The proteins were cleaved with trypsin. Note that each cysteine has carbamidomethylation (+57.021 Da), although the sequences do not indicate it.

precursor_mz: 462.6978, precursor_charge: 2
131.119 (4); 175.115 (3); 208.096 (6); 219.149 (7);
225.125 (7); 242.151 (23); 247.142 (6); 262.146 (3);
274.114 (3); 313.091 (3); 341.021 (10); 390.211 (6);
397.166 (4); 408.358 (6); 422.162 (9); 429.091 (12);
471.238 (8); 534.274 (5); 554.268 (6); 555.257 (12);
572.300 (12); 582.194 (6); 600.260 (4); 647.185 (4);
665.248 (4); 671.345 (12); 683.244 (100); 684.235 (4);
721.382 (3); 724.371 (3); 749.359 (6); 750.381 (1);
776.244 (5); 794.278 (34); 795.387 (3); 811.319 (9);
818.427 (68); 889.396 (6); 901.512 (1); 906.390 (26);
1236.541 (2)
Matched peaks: 225.125 [b2-NH3], 242.151 [b2], 422.162 [y3], 582.194 [y4], 665.248 [y5-H2O], 683.244 [y5], 794.278 [y6-NH3], 811.319 [y6]
Proposed peptide: LQTCCDK 75%; or anything else 25%
Precursor neutral mass: 923.381 Da